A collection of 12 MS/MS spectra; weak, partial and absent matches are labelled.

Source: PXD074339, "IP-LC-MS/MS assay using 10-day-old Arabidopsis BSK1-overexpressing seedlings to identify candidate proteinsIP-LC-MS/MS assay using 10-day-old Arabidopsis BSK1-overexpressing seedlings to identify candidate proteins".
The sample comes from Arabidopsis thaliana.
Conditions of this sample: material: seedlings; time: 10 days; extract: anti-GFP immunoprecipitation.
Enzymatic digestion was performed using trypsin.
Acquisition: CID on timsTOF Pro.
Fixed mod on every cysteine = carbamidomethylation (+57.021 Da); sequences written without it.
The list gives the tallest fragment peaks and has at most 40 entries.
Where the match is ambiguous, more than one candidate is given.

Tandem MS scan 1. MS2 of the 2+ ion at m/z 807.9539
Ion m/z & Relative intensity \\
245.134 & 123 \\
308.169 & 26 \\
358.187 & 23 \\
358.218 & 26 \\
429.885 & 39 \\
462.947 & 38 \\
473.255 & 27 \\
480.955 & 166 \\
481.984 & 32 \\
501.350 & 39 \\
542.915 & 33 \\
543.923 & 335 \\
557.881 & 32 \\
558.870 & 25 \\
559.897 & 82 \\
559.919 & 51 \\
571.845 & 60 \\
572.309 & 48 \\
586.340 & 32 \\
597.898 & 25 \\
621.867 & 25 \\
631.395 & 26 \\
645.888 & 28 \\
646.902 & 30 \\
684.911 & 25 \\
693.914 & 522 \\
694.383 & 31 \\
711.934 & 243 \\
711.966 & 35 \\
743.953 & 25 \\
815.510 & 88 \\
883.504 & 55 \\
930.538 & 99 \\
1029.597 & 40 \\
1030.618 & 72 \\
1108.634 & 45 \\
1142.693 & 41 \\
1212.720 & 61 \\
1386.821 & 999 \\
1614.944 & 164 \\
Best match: EVPFIVDGKEAGLLK
Conf.: 90%
Modified residues: none
Calculated mass: 1613.9029 Da
Bond coverage: 6 of 14
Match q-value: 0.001
Interpreted peaks: y5 at 501.350, y8 at 815.510, y9 at 930.538, y10 at 1029.597, y11 at 1142.693, y11²⁺ at 571.845, y13 at 1386.821, y13²⁺ at 693.914, y13-H2O²⁺ at 684.911, b3-H2O at 308.169, internal PF at 245.134, internal PFI at 358.218

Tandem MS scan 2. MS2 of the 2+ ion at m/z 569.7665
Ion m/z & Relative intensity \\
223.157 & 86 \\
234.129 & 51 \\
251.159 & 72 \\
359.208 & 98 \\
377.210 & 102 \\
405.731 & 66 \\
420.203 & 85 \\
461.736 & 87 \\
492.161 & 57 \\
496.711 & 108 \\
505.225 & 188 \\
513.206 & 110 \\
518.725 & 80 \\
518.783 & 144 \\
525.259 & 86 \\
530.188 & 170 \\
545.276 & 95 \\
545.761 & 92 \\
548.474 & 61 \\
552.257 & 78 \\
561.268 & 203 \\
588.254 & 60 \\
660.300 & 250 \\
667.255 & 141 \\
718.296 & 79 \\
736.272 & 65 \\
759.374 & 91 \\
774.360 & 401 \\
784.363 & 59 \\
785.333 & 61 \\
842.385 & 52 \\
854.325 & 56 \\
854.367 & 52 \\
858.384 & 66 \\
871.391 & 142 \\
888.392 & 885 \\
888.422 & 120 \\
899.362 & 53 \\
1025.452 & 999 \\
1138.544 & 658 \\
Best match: LHNNDADSPR
Conf.: 99%
Modified residues: none
Calculated mass: 1137.5163 Da
Bond coverage: 5 of 9
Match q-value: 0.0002
Interpreted peaks: y3 at 359.208, y5 at 545.276, y6 at 660.300, y8 at 888.392, y9 at 1025.452, a2 at 223.157, p at 1138.544

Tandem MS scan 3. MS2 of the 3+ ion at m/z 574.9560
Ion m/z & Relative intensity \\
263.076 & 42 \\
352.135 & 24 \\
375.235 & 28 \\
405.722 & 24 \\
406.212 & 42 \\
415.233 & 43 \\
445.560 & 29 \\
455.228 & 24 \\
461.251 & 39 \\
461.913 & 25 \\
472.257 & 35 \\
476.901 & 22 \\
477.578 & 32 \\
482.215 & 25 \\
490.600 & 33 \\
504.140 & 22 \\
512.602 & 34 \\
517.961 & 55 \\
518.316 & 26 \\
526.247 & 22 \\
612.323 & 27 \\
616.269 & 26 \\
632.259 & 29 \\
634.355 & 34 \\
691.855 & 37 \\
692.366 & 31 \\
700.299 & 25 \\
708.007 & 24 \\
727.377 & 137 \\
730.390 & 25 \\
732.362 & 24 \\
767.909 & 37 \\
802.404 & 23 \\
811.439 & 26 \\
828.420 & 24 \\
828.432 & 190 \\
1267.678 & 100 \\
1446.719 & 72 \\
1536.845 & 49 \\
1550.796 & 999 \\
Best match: TAPADFRFPTTNQTR
Conf.: 30%
Lower-ranked matches: DRNDLITFLEEETK, probability 10%
Interpreted peaks under the best match: y10 at 1267.678, y11²⁺ at 691.855, y12²⁺ at 727.377, y13 at 1550.796, y14-H2O²⁺ at 802.404

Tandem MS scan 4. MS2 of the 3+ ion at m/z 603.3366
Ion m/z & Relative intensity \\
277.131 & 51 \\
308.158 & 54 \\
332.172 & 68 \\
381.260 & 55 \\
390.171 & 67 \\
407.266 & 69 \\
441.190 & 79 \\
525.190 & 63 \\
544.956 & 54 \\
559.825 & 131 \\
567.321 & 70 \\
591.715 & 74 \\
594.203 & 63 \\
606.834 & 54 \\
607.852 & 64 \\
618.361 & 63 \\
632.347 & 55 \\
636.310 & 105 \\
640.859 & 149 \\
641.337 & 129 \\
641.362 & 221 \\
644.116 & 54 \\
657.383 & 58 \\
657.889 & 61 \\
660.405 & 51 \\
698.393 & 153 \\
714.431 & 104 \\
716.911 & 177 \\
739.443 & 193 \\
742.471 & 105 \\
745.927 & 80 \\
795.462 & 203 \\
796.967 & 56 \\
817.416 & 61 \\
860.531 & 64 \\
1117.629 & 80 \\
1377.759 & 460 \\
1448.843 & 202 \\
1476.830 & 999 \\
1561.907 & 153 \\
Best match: KLTGKDVVFEYPVIEA
Conf.: 90%
Modified residues: none
Calculated mass: 1806.9768 Da
Bond coverage: 4 of 15
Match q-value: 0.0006
Interpreted peaks: b11²⁺ at 640.859, b12 at 1377.759, b13 at 1476.830, b14²⁺ at 795.462, b11-NH3²⁺ at 632.347, a13 at 1448.843, internal EYP at 390.171, b11²⁺ 13C at 641.362

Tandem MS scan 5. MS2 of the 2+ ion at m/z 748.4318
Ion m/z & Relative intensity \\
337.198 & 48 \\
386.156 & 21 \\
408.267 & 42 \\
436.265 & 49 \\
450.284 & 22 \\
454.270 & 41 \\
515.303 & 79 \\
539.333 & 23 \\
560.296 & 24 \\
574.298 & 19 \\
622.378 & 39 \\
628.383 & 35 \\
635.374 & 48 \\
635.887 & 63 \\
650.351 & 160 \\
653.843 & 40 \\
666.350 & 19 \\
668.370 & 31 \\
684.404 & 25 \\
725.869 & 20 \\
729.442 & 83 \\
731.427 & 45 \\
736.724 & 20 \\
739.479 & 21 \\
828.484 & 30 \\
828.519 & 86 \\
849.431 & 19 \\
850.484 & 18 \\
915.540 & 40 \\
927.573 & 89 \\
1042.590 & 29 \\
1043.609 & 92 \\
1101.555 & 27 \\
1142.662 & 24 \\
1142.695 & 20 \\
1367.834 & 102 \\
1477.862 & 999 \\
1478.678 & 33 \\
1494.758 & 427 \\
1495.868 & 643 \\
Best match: EPKVDVVTLGPSVR
Conf.: 90%
Modified residues: none
Calculated mass: 1494.8406 Da
Bond coverage: 7 of 13
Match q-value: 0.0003
Interpreted peaks: y5 at 515.303, y6 at 628.383, y7 at 729.442, y8 at 828.484, y9 at 927.573, y10 at 1042.590, y12²⁺ at 635.374, b4 at 454.270, b6 at 668.370, b4-H2O at 436.265, b6-H2O at 650.351, b8-H2O at 850.484, p at 1495.868

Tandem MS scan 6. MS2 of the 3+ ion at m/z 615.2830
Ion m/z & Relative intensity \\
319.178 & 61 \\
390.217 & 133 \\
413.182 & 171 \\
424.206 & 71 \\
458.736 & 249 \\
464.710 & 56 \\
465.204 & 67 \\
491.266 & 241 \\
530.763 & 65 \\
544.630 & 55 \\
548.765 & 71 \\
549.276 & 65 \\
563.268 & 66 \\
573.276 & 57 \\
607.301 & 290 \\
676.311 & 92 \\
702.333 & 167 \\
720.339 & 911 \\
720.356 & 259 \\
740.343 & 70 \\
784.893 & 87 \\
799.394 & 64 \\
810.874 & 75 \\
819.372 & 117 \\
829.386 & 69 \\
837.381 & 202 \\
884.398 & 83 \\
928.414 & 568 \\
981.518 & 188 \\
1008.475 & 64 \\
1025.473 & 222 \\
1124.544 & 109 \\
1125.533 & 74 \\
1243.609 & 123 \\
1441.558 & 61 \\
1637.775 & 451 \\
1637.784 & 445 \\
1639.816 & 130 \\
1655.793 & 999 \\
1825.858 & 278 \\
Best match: STSSTHPTEPVNDTASGR
Conf.: 90%
Modified residues: none
Calculated mass: 1842.8344 Da
Bond coverage: 8 of 17
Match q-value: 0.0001
Interpreted peaks: y3 at 319.178, y4 at 390.217, y5 at 491.266, y7 at 720.339, y9²⁺ at 458.736, y12 at 1243.609, y16 at 1655.793, b9 at 928.414, b9²⁺ at 464.710, b10 at 1025.473, b11 at 1124.544, y7-H2O at 702.333, y16-H2O at 1637.775, internal SSTH at 413.182

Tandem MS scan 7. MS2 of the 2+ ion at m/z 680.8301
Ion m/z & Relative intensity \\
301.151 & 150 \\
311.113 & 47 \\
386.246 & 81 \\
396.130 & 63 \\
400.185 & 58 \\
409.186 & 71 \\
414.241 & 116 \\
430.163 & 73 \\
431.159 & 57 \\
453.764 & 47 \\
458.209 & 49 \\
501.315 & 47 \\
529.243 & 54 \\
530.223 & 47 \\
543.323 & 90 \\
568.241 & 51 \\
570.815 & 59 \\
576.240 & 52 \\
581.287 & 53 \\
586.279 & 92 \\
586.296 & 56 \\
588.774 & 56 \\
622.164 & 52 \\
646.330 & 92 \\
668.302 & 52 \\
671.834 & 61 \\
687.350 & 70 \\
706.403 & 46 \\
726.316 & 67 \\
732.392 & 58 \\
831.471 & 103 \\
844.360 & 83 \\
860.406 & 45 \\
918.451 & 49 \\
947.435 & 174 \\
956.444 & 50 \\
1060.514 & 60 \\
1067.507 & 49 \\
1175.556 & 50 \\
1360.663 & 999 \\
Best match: GKDLGDEEVWGR
Conf.: 99%
Modified residues: none
Calculated mass: 1359.6419 Da
Bond coverage: 6 of 11
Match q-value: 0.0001
Interpreted peaks: y5 at 646.330, y8 at 947.435, y9 at 1060.514, y10 at 1175.556, b3 at 301.151, b4 at 414.241, b6 at 586.279, b8 at 844.360, p-H2O²⁺ at 671.834, p at 1360.663

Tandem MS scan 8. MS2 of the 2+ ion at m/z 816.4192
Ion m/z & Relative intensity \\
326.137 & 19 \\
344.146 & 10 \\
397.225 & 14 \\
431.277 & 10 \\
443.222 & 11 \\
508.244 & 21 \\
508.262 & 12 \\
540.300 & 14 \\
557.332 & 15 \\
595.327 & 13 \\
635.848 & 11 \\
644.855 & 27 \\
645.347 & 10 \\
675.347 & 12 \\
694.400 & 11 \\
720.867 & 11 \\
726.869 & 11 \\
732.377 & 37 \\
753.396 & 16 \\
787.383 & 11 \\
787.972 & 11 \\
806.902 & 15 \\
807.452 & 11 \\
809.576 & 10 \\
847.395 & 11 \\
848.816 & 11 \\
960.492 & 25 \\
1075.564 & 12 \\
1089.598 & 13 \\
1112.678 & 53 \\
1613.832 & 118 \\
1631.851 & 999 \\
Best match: EVDVTKLDGEDRQK
Conf.: 90%
Modified residues: none
Calculated mass: 1630.8162 Da
Bond coverage: 7 of 13
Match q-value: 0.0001
Interpreted peaks: y3 at 431.277, y5 at 675.347, y6 at 732.377, y7 at 847.395, y8 at 960.492, y10²⁺ at 595.327, y11²⁺ at 644.855, b3 at 344.146, b4 at 443.222, y11-H2O²⁺ at 635.848, b3-H2O at 326.137, p at 1631.851

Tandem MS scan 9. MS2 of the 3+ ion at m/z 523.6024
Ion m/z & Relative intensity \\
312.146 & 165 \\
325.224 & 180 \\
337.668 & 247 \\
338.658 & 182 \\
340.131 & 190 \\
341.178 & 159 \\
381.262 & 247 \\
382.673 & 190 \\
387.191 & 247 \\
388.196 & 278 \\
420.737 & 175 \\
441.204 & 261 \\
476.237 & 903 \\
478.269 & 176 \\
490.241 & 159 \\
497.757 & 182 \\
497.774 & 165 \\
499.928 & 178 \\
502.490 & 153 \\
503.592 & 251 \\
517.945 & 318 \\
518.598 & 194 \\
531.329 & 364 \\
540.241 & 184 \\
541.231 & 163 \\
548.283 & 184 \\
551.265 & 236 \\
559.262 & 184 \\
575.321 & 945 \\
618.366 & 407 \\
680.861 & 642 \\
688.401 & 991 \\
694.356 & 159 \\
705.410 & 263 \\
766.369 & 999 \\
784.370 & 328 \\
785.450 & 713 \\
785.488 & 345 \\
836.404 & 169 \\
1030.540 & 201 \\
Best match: AHSDKSGTPLVAEEK
Conf.: 90%
Modified residues: none
Calculated mass: 1567.7842 Da
Bond coverage: 7 of 14
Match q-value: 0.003
Interpreted peaks: y4 at 476.237, y6 at 688.401, y7 at 785.450, y10 at 1030.540, y13²⁺ at 680.861, y14³⁺ at 499.928, b8 at 784.370, b10²⁺ at 497.757, y3-H2O at 387.191, b8-H2O at 766.369, internal HSD at 340.131

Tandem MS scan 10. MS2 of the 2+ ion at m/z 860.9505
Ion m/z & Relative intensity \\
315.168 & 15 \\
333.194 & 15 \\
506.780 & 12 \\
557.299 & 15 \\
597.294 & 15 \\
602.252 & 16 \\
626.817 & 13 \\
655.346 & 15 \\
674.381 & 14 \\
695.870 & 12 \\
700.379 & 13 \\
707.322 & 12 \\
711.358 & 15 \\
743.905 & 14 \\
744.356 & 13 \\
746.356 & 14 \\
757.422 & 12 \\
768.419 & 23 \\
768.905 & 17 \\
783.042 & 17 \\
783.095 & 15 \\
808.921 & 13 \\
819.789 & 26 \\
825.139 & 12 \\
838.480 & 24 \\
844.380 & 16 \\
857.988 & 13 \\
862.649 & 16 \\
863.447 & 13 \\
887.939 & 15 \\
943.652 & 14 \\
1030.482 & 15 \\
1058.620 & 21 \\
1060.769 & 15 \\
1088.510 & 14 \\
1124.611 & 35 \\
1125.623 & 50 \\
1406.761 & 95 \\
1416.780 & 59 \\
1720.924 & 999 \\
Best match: GKEPKDEVQIYTWK
Conf.: 90%
Modified residues: none
Calculated mass: 1719.8832 Da
Bond coverage: 4 of 13
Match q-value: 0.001
Interpreted peaks: y2 at 333.194, b3 at 315.168, b6 at 655.346, b10 at 1124.611

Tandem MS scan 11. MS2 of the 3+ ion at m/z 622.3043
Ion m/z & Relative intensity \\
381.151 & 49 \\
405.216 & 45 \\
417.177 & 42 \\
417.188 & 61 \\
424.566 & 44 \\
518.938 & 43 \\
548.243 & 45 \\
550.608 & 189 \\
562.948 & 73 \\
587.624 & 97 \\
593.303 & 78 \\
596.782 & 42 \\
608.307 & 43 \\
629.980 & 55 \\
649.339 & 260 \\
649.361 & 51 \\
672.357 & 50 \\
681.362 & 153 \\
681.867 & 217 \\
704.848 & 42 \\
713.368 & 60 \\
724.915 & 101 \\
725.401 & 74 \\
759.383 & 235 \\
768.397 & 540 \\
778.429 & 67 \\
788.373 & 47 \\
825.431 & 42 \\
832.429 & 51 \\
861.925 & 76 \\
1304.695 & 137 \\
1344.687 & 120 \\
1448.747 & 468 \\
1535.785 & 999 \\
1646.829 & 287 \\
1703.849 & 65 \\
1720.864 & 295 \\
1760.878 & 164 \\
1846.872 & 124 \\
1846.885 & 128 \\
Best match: SGGQSSGGNNNKKPFNSGK
Conf.: 90%
Modified residues: none
Calculated mass: 1863.8824 Da
Bond coverage: 9 of 18
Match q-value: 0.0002
Interpreted peaks: y4 at 405.216, y6 at 649.339, y12 at 1304.695, y13²⁺ at 681.362, y14 at 1448.747, y15 at 1535.785, y15²⁺ at 768.397, y16²⁺ at 832.429, y17 at 1720.864, y18³⁺ at 593.303, b5 at 417.177, y13-NH3 at 1344.687, y13-H2O²⁺ at 672.357, y15-H2O²⁺ at 759.383, y16-NH3 at 1646.829, y17-NH3 at 1703.849, y18-NH3 at 1760.878, y13²⁺ 13C at 681.867

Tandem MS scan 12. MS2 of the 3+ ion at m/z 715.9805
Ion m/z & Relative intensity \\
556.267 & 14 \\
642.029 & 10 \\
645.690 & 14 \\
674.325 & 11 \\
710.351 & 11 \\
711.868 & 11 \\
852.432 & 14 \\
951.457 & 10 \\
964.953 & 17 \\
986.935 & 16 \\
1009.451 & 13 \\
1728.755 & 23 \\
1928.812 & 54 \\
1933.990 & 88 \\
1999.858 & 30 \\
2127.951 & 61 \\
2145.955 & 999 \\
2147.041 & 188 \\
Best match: ENTDFRGTDEEYRDAEAK
Conf.: 60%
Interpreted peaks: y7 at 852.432, b16 at 1928.812, b17 at 1999.858